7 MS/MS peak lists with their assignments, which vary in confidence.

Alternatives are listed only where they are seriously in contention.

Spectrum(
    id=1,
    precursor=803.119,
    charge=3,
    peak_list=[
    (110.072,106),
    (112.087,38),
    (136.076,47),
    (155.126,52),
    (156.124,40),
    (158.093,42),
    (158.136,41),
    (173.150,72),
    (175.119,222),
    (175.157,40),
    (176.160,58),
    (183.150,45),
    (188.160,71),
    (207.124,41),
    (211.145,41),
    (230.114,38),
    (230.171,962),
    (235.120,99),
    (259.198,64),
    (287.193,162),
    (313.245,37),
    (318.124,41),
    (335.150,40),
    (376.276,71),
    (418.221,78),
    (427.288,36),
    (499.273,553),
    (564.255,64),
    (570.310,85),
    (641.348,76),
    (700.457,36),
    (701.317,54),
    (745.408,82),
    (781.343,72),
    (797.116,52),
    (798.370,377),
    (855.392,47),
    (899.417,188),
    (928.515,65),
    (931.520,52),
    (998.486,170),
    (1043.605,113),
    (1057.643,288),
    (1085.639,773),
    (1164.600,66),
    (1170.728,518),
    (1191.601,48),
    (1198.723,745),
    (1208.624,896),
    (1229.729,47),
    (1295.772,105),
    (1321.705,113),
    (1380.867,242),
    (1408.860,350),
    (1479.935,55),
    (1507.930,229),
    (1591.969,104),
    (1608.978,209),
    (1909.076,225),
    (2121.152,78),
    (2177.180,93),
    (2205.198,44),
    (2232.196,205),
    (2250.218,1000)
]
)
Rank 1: [TMT6plex]-GPDAASK[TMT6plex]LPLVTPHTQC[Carbamidomethyl]R picked at isotope +1
Estimated probability: 99%
Other contenders: none close
Fragment annotation: imm(H) at 110.072, imm(R-NH3) at 112.087, y1-NH3+ at 158.093, y1+ at 175.119, internal LP-CO at 183.150, internal PH-CO at 207.124, internal LP at 211.145, internal TQ at 230.114, whole tag at 230.171, internal PH at 235.120, a1+ at 259.198, b1+ at 287.193, y2-NH3+ at 318.124, y2+ at 335.150, b3+ at 499.273, y4+ at 564.255, b4+ at 570.310, b5+ at 641.348, y5+ at 701.317, y6-NH3+ at 781.343, precursor-NH3+++ at 797.116, y6+ at 798.370, y7+ at 899.417, y8+ at 998.486, a7+ at 1057.643, b7+ at 1085.639, a8+ at 1170.728, y10-NH3+ at 1191.601, b8+ at 1198.723, y10+ at 1208.624, b9+ at 1295.772, y11+ at 1321.705, a10+ at 1380.867, b10+ at 1408.860, a11+ at 1479.935, b11+ at 1507.930, b12+ at 1608.978

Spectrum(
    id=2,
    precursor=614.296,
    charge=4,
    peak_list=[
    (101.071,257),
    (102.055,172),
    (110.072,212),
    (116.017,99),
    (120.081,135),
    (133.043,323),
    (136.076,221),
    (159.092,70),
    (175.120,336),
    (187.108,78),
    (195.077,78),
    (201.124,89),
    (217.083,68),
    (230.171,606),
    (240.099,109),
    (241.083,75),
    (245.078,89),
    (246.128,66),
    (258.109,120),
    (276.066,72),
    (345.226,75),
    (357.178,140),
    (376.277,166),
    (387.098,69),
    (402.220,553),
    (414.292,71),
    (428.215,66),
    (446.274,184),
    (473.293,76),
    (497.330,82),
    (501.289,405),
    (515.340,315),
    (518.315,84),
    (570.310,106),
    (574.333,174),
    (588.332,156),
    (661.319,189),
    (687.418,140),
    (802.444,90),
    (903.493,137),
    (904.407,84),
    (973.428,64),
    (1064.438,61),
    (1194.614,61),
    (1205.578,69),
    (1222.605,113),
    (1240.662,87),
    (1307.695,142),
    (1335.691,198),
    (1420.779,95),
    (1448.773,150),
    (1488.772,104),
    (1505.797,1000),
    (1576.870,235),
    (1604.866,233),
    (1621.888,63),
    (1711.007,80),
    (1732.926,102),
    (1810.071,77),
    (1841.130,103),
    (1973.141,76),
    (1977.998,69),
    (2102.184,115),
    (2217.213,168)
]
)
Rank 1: [TMT6plex]-GDVC[Carbamidomethyl]QDC[Carbamidomethyl]IQM[Oxidation]VTDIQTAVR
Estimated probability: 99%
Other contenders: none close
Fragment annotation: imm(Q) at 101.071, imm(C(cam)) at 133.043, y1+ at 175.120, whole tag at 230.171, y3+ at 345.226, internal DIQ at 357.178, b2+ at 402.220, y4+ at 446.274, a3+ at 473.293, b3+ at 501.289, y5+ at 574.333, b4+ at 661.319, y6+ at 687.418, y7+ at 802.444, y8+ at 903.493, b6+ at 904.407, b7+ at 1064.438

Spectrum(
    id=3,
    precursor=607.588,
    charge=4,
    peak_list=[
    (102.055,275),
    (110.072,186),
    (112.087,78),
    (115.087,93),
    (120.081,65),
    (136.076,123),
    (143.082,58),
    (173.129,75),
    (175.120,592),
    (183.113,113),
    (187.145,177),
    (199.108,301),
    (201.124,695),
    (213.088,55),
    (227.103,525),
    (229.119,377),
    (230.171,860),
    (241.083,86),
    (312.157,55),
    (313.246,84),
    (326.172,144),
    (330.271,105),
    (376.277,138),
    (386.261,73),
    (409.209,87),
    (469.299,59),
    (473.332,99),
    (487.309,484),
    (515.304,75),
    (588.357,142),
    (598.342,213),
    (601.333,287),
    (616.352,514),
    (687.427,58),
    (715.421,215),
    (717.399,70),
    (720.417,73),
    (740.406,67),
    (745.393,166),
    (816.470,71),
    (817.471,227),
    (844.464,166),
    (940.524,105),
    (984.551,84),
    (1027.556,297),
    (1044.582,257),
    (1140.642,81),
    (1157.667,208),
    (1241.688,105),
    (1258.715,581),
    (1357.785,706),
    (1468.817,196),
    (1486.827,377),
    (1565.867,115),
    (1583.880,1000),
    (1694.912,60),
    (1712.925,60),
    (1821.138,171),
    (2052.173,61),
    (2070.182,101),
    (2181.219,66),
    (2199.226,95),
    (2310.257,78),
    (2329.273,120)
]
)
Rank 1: VEEK[TMT6plex]EPEVTISSIRPISER
Estimated probability: 99%
Other contenders: none close
Fragment annotation: imm(E) at 102.055, imm(R-NH3) at 112.087, y1+ at 175.120, internal EP-CO at 199.108, a2+ at 201.124, internal EP at 227.103, b2+ at 229.119, whole tag at 230.171, internal PEV at 326.172, internal EK[TMT6plex]-H2O at 469.299, internal EK[TMT6plex] at 487.309, internal EEK[TMT6plex]-H2O at 598.342, y5+ at 601.333, internal EEK[TMT6plex] at 616.352, a4+ at 687.427, b4+ at 715.421, y6-NH3+ at 740.406, internal EEK[TMT6plex]E at 745.393, a5+ at 816.470, b5+ at 844.464, y8-NH3+ at 940.524, y9-NH3+ at 1027.556, y9+ at 1044.582, y10-NH3+ at 1140.642, y10+ at 1157.667, y11-NH3+ at 1241.688, y11+ at 1258.715, y12+ at 1357.785, y13-H2O+ at 1468.817, y13+ at 1486.827, y14-H2O+ at 1565.867, y14+ at 1583.880, y15-H2O+ at 1694.912, y15+ at 1712.925, y16-H2O+ at 2052.173, y16+ at 2070.182, y17-H2O+ at 2181.219, y17+ at 2199.226, y18-H2O+ at 2310.257

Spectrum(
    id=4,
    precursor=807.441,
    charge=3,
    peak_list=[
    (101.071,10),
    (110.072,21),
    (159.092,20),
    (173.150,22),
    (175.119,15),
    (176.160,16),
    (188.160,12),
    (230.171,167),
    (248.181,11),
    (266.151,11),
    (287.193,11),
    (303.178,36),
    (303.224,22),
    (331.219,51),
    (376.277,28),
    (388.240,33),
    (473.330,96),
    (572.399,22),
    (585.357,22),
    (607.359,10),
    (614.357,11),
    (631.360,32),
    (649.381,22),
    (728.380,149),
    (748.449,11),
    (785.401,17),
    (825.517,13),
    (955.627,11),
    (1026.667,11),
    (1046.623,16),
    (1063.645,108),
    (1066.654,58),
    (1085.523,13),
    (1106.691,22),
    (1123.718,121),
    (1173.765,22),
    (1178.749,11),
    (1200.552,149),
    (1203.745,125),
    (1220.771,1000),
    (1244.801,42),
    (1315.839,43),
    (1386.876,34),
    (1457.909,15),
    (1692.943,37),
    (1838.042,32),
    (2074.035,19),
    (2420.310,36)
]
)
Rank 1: [TMT6plex]-TGPQN[Deamidated]GWNDPPALNRVPK[TMT6plex]
Estimated probability: 95%
Other contenders: none close
Fragment annotation: imm(Q) at 101.071, imm(W) at 159.092, whole tag at 230.171, internal PPA at 266.151, a1+ at 303.224, b1+ at 331.219, y1+ at 376.277, b2+ at 388.240, y2+ at 473.330, y3+ at 572.399, internal PPALNR at 649.381, b5+ at 728.380, b6+ at 785.401, y5-NH3+ at 825.517, y6+ at 955.627, y7+ at 1026.667, b8+ at 1085.523, y8-NH3+ at 1106.691, y8+ at 1123.718, b9+ at 1200.552, y9-NH3+ at 1203.745, y9+ at 1220.771, y13+ at 1692.943, precursor+ at 2420.310

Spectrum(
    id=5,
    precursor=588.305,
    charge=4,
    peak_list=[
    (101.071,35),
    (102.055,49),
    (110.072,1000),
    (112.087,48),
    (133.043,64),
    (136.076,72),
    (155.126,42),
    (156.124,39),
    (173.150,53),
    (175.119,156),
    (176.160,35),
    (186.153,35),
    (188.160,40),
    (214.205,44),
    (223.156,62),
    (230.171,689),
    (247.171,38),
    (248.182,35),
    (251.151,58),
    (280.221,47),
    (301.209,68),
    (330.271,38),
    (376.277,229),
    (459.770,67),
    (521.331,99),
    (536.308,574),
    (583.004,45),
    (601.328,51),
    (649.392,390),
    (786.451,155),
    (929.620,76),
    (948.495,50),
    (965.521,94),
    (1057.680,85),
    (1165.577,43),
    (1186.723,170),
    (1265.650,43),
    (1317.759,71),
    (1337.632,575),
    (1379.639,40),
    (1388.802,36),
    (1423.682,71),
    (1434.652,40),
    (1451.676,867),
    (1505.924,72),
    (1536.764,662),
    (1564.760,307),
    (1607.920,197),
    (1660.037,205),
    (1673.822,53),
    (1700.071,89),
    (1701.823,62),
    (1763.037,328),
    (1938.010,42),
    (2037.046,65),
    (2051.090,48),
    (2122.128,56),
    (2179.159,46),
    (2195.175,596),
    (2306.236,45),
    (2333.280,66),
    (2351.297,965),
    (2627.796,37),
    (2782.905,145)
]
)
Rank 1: K[TMT6plex]YC[Carbamidomethyl]QRPC[Carbamidomethyl]DNLHLC[Carbamidomethyl]K[TMT6plex]
Estimated probability: 50%
Other contenders: [TMT6plex]-KYC[Carbamidomethyl]QRPC[Carbamidomethyl]DNLHLC[Carbamidomethyl]K[TMT6plex] (prob. 45%)
These differ only in where the modification sits.
Fragment annotation, taking the likeliest candidate: imm(Q) at 101.071, imm(H) at 110.072, imm(R-NH3) at 112.087, imm(C(cam)) at 133.043, imm(Y) at 136.076, internal LH-CO at 223.156, whole tag at 230.171, internal LH at 251.151, a1+ at 330.271, y1+ at 376.277, b2+ at 521.331, y2+ at 536.308, y3+ at 649.392, y4+ at 786.451, b5-NH3+ at 948.495, b5+ at 965.521, b8+ at 1337.632, a9+ at 1423.682, b9-NH3+ at 1434.652, b9+ at 1451.676, a10+ at 1536.764, b10+ at 1564.760, a11+ at 1673.822, b11+ at 1701.823

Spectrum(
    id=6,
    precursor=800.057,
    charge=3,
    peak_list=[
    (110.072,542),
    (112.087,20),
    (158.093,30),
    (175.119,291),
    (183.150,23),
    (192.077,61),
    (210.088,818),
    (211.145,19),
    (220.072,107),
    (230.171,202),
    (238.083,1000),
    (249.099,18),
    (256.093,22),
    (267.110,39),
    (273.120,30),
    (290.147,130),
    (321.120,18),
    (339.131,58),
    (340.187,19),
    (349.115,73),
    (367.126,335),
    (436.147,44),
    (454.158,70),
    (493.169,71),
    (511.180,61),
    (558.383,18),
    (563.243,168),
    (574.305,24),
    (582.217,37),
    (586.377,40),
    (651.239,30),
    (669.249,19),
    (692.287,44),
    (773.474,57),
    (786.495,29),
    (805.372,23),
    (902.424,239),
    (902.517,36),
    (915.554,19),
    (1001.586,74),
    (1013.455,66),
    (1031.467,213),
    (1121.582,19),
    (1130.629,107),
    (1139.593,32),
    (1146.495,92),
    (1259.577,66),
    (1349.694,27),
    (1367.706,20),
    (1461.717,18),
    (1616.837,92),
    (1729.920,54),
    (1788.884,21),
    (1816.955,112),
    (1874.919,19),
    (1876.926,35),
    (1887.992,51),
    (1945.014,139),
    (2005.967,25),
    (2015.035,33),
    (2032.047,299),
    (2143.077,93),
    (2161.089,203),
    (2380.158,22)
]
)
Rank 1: [TMT6plex]-HESGASIK[Succinyl]IDEPLEGSEDR
Estimated probability: 85%
Other contenders: none close
Fragment annotation: imm(H) at 110.072, imm(R-NH3) at 112.087, y1-NH3+ at 158.093, y1+ at 175.119, whole tag at 230.171, y2-NH3+ at 273.120, y2+ at 290.147, internal EPL at 340.187, y5+ at 563.243, y6+ at 692.287, y7+ at 805.372, y8+ at 902.424, y9-H2O+ at 1013.455, y9+ at 1031.467, b8-H2O+ at 1121.582, b8+ at 1139.593, y10+ at 1146.495, y11+ at 1259.577, b10-H2O+ at 1349.694, b10+ at 1367.706

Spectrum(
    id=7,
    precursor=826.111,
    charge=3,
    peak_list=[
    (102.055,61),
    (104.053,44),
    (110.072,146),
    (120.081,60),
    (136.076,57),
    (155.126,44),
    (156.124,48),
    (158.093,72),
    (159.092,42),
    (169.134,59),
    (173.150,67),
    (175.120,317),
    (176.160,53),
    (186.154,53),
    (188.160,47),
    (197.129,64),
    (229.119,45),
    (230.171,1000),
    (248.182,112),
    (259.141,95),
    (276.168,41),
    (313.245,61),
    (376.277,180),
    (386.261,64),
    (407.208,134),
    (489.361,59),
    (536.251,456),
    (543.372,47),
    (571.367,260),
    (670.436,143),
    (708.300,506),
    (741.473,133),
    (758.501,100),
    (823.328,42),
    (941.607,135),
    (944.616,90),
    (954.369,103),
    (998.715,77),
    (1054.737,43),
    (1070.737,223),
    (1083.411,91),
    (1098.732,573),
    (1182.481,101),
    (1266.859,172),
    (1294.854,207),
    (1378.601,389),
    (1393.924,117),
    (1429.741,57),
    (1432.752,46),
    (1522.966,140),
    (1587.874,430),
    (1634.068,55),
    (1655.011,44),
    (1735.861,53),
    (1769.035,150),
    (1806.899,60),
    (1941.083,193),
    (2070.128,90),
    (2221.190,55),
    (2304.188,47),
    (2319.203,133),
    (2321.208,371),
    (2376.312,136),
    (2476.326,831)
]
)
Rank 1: [TMT6plex]-IK[Succinyl]VAK[TMT6plex]PVVEMDGDEMTR
Estimated probability: 90%
Other contenders: none close
Fragment annotation: imm(E) at 102.055, imm(M) at 104.053, y1-NH3+ at 158.093, internal PV-CO at 169.134, y1+ at 175.120, internal PV at 197.129, internal VE at 229.119, whole tag at 230.171, y2-NH3+ at 259.141, y2+ at 276.168, y3+ at 407.208, y4+ at 536.251, a2+ at 543.372, b2+ at 571.367, b3+ at 670.436, y6+ at 708.300, b4+ at 741.473, y7+ at 823.328, y8+ at 954.369, a5+ at 1070.737, y9+ at 1083.411, b5+ at 1098.732, y10+ at 1182.481, a7+ at 1266.859, b7+ at 1294.854, y12+ at 1378.601, b8+ at 1393.924, b9+ at 1522.966, y13+ at 1735.861, b11+ at 1769.035, y14+ at 1806.899, b13+ at 1941.083, b14+ at 2070.128, precursor+ at 2476.326

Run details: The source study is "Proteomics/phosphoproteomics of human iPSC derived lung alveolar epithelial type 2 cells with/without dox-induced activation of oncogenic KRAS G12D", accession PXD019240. The material is from Homo sapiens. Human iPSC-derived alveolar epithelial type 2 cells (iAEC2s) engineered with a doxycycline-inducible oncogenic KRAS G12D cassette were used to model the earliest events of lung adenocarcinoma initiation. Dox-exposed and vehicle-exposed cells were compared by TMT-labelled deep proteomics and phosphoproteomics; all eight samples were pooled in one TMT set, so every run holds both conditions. The enzyme used for digestion was trypsin. Instrument of acquisition: Q Exactive HF-X. Where isotope peaks gave a fragment's charge, it was converted to its singly charged m/z.